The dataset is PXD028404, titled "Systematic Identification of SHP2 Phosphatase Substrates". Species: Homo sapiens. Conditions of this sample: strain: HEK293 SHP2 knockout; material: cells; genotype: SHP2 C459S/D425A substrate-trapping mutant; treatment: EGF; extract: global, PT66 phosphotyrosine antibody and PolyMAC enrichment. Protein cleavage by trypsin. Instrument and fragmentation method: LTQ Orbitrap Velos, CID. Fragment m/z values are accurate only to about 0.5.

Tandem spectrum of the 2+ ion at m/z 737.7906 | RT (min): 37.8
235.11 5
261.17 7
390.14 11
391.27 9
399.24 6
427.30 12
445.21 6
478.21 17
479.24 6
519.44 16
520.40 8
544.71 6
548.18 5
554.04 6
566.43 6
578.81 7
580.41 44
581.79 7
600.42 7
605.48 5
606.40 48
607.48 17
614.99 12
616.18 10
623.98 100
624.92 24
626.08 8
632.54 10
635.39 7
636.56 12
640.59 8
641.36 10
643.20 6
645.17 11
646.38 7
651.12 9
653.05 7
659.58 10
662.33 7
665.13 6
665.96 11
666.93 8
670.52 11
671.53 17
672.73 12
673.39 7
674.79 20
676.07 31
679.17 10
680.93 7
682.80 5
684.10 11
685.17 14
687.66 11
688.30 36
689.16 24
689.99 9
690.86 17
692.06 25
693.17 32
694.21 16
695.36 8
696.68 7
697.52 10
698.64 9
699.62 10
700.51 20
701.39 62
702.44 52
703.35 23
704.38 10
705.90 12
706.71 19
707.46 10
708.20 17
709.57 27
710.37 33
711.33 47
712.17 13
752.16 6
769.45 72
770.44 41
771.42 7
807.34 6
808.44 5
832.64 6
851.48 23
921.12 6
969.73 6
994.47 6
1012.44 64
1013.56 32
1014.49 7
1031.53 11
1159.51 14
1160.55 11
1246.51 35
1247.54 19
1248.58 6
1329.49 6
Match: EVSFY[Phospho]YSEENK
Match probability: 0.99
Molecular formula: C63H88N13O26P
Error: -2.3 ppm
Matched intensity: 36%
Bonds covered: 8 of 10
Protein's organism: Homo sapiens
Measured neutral mass: 1473.567 Da
Interpreted peaks: 261.17 is y2; 519.44 is y4; 606.40 is y5; 769.45 is y6; 1012.44 is y7; 1159.51 is y8; 580.41 is y8++; 1246.51 is y9; 623.98 is y9++; 673.39 is y10++; 994.47 is y7-H2O; 445.21 is b4-H2O; 688.30 is b5-H2O; 851.48 is b6-H2O; 607.48 is y5 iso1; 770.44 is y6 iso1; 1013.56 is y7 iso1; 1160.55 is y8 iso1; 1247.54 is y9 iso1